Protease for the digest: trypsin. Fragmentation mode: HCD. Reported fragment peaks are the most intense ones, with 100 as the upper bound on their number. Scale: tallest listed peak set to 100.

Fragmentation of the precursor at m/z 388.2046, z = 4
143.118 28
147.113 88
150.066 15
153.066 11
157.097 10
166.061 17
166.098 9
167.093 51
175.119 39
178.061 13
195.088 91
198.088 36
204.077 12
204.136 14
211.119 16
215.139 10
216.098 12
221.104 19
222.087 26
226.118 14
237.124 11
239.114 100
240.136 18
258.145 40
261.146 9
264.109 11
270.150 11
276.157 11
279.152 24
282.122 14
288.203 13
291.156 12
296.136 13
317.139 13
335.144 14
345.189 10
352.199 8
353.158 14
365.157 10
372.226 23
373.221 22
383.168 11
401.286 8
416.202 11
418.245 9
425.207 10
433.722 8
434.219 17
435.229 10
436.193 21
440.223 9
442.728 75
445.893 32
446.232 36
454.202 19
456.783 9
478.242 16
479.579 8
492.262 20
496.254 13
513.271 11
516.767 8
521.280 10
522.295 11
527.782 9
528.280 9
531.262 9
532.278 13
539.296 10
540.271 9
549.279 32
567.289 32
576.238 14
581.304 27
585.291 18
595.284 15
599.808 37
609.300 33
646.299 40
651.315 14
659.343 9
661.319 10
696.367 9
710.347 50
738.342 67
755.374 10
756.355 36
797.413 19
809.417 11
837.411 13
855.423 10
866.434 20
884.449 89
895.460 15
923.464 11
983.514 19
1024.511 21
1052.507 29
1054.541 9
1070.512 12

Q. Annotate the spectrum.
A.
ion	m/z
y1+	147.113
internal GSA-H2O	198.088
b2+	215.139
internal GSA	216.098
y2-H2O+	258.145
internal HGS-H2O	264.109
y2+	276.157
internal HGS	282.122
internal THG	296.136
internal STR	345.189
b3+	352.199
internal HGSA	353.158
internal THGS	383.168
y7-H2O++	433.722
y7-NH3++	434.219
y7++	442.728
y12+++	445.893
y12+++ isotope	446.232
b5-H2O+	478.242
y13+++	479.579
y8++	492.262
b5+	496.254
y9++	527.782
y9++ isotope	528.280
a6+	539.296
y4+	540.271
b6-H2O+	549.279
b6+	567.289
y11++	599.808
y5+	696.367
y13-NH3++	710.347
y6+	797.413
y7-H2O+	866.434
y7+	884.449
y8+	983.514

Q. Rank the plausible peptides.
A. LTHGSAVSTRTYEK - 0.99